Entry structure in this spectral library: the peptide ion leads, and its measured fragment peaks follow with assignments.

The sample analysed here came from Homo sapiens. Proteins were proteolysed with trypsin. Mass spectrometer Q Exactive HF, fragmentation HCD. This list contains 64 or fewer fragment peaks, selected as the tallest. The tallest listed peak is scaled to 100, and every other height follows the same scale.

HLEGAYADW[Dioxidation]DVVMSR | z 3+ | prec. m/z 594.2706
129.103	8	?
136.076	49	imm(Y)
146.062	8	?
172.073	4	?
174.055	40	?
175.119	24	y1
178.054	5	?
187.072	6	internal EG
187.108	5	?
202.049	6	?
207.166	18	?
210.025	5	?
223.156	14	a2
234.144	6	?
239.096	7	?
245.125	14	y2-NH3
251.150	28	b2
262.151	18	y2
285.008	6	?
299.063	5	?
334.104	8	internal DW[Dioxidation]
355.072	25	?
356.071	23	?
362.182	15	b3-H2O
376.166	7	y3-NH3
380.194	7	b3
393.192	66	y3
437.219	4	b4
449.133	13	internal DW[Dioxidation]D
480.254	5	a5
492.261	100	y4
508.253	71	b5
591.330	40	y5
643.322	16	a6
671.316	60	b6
706.358	35	y6
714.352	6	?
742.353	28	b7
857.381	21	b8
874.404	13	?
924.428	13	y7
1039.452	27	y8
1110.480	6	?
1190.484	30	b10
1191.471	16	?
Match probability: 0.90

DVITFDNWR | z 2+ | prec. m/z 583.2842
86.097	100	imm(L/I)
92.017	6	?
112.088	6	imm(R-NH3)
120.081	10	imm(F)
159.092	7	imm(W)
175.119	7	y1
185.166	23	?
187.108	49	a2
187.145	7	?
204.087	7	?
215.102	36	b2
475.246	9	?
590.268	8	y4
737.334	22	y5
838.381	50	y6
951.468	26	y7
Match probability: 0.99

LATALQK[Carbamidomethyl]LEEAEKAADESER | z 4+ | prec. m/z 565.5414
157.133	77	a2
169.097	3	?
173.092	37	internal AT
175.119	16	y1
185.128	52	b2
186.124	11	?
199.180	4	?
201.086	3	internal EA
226.118	17	internal ATA-H2O
240.134	19	?
241.154	4	?
242.149	12	internal LQ
243.133	3	internal LE
244.129	7	internal ATA
268.163	13	b3-H2O
280.128	7	?
286.174	14	b3
296.169	8	?
339.201	7	b4-H2O
391.192	15	y3
453.220	21	y8^2
509.235	3	?
520.236	39	y4
553.260	13	y10^2
554.941	4	?
591.274	7	?
591.616	18	?
597.620	4	?
617.777	14	y11^2
634.986	28	y16^3
635.266	26	y5
635.651	22	?
658.662	17	y17^3
673.299	4	y12-H2O^2
682.297	16	y12^2
686.679	8	?
692.346	26	y18^3
695.674	11	b19^3
706.299	64	y6
710.022	13	?
716.025	11	y19^3
716.364	19	y19^3 iso1
738.843	25	y13^2
777.337	100	y7
831.402	40	y14^2
841.466	3	?
868.433	3	?
886.429	10	y15-H2O^2
886.922	22	y15-NH3^2
895.428	18	y15^2
905.433	32	y8
951.976	13	y16^2
952.473	18	y16^2 iso1
970.521	3	?
987.492	4	y17^2
987.985	8	y17^2 iso1
1034.469	9	y9
1035.487	4	?
1041.549	8	?
1105.506	11	y10
1170.585	4	?
1234.543	7	y11
1363.585	8	y12
1476.671	3	y13
Match probability: 0.90